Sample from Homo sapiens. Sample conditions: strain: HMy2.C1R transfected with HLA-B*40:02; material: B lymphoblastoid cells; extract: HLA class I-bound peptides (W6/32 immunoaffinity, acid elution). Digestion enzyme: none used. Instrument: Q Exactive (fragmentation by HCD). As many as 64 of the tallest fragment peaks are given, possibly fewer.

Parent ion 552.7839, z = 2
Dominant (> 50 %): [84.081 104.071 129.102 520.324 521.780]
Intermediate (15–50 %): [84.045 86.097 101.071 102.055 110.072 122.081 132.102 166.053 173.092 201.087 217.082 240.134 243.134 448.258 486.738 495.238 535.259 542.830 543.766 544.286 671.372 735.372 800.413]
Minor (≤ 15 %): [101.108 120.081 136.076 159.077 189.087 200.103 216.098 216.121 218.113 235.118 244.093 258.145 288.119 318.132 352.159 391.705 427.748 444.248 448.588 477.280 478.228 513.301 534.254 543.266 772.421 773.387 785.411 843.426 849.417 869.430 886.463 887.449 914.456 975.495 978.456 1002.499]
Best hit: KELAAGTESQA, probability 0.90
PTMs: none
Calculated mass: 1103.5459 Da
Mass error: +6.7 ppm
Bond coverage: 5 of 10
Observed mass: 1103.553 Da
Order not shown by the fragments: K1-E2, L3-A5, G6-T7, Q10-A11
Peak identities:
84.045: imm E-H2O
84.081: imm K-NH3
86.097: imm L/I
101.071: imm Q
101.108: a1
102.055: imm E
200.103: y2-H2O
201.087: y2-NH3
218.113: y2
240.134: b2-H2O
258.145: b2
288.119: y3-NH3
391.705: b8-H2O^2+
513.301: b5
671.372: b7
772.421: a8
800.413: b8
869.430: b9-H2O
887.449: b9